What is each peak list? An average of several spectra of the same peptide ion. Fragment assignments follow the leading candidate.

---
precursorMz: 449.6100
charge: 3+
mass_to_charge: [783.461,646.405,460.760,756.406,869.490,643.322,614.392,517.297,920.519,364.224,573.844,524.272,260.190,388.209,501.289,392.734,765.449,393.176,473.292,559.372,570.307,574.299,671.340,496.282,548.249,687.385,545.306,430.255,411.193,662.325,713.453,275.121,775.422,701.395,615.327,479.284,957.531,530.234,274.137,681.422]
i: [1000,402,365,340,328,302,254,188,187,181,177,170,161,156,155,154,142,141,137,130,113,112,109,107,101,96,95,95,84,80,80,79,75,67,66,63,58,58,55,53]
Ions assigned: 260.190 [y(2)+ +LK] | 559.372 [y(5)+ +VSI] | 646.405 [y(6)+ +S] | 783.461 [y(7)+ +H] | 920.519 [y(8)+ +H] | 460.760 [y(8)++] | 517.297 [y(9)++ +L] | 573.844 [y(10)++ +L] | 701.395 [b(6)+] | 765.449 [y(7)-H2O+] | 869.490 [b(8)-H2O+] | 274.137 [int(SVS)] | 275.121 [int(HH)] | 364.224 [int(LLH)] | 411.193 [int(HSVS)] | 501.289 [int(LLHH)]
Proposed peptides:
#1 SLLLHHSVSILK (prob. 0.99)
Modified residues: none; Molecular formula: C62H107N17O16; Share of listed intensity explained: 55%; Residues the ladder does not order: S1-L2, V8-I10, L11-K12

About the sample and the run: Source organism: Zea mays. How were the ions fragmented? By CID.